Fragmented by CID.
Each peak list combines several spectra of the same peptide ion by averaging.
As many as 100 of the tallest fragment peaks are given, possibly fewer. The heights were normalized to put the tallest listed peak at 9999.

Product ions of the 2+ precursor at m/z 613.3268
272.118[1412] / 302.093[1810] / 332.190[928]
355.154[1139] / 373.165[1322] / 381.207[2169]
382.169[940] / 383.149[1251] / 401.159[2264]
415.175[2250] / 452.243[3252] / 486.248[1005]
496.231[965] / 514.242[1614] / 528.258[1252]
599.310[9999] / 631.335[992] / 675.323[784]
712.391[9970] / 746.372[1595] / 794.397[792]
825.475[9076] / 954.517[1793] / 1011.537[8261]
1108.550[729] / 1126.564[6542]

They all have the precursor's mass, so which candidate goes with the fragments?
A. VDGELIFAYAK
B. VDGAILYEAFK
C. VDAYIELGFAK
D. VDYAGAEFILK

Option A. In terms of matched b and y ions, the counts are 11 for A, 4 for B, 2 for C and 2 for D.

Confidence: confident
Assigned peaks:
b3	272.118
int(DGE)	302.093
int(IFA)	332.190
a4	373.165
y3	381.207
int(FAY)	382.169
b4-H2O	383.149
b4	401.159
int(DGEL)	415.175
y4	452.243
a5	486.248
b5-H2O	496.231
b5	514.242
y5	599.310
y6	712.391
y7	825.475
y8	954.517
y9	1011.537
y10-H2O	1108.550
y10	1126.564